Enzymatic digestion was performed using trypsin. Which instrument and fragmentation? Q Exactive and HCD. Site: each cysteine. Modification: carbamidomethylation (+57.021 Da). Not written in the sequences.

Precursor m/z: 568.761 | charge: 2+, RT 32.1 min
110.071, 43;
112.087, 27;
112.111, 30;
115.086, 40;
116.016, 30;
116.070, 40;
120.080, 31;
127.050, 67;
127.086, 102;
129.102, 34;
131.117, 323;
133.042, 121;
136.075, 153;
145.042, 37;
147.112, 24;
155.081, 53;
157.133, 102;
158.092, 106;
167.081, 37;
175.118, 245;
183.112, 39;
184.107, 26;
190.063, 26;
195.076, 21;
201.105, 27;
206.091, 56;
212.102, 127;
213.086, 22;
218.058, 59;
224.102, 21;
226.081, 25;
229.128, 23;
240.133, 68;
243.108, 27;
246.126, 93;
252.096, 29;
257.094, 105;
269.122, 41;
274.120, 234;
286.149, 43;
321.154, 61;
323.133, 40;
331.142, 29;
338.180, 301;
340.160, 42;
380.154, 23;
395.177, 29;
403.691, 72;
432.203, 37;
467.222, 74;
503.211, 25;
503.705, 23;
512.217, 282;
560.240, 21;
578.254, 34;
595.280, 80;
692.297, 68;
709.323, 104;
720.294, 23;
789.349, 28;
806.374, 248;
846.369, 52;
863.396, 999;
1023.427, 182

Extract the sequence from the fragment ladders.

The neutral mass is 1135.507 Da for the 2+ precursor at m/z 568.761.

With water plus a proton (19.018) as the starting point, the y ladder from the C-terminus reads:
y1 175.118: +156.100 = R
y2 338.180: +163.062 = Y
y3 467.222: +129.042 = E
y4 595.280: +128.058 = Q
y5 709.323: +114.043 = N
y6 806.374: +97.051 = P
y7 863.396: +57.022 = G
y8 1023.427: +160.031 = C(+57.02)
Mass difference, last y ion to MH+: 113.09 = L/I

b series, reading in from the N-terminus, initial value a proton (1.007):
b2 274.120: +273.113 = possibly C(+57.02) + L/I, or S + W (order not shown)
b3 331.142: +57.022 = G

It matches ICGPNQEYR, which is 1135.508 Da by calculation. The steps do not tell L from I, so the letters chosen there are not shown by the ladders.

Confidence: 99%
Peak assignments:
- y(1)+, 175.12
- y(2)+, 338.18
- y(3)+, 467.22
- y(4)+, 595.28
- y(5)+, 709.32
- y(6)+, 806.37
- y(6)++, 403.69
- y(7)+, 863.40
- y(7)++, 432.20
- y(8)+, 1023.43
- y(8)++, 512.22
- b(2)+, 274.12
- b(3)+, 331.14
- y(1)-NH3+, 158.09
- y(2)-NH3+, 321.15
- y(4)-NH3+, 578.25
- y(5)-NH3+, 692.30
- y(6)-NH3+, 789.35
- y(6)-NH3++, 395.18
- y(7)-NH3+, 846.37
- y(8)-H2O++, 503.21
- y(8)-NH3++, 503.71
- a(2)+, 246.13
- p-NH3++, 560.24
- internal GP-CO, 127.09
- internal GP, 155.08
- internal PN-CO, 184.11
- internal CG-CO, 190.06
- internal PN, 212.10
- internal CG, 218.06
- internal NQ, 243.11
- internal GPN, 269.12
- internal PNQ, 340.16
- immonium R-NH3, 112.09
- immonium C(cam), 133.04
- immonium Y, 136.08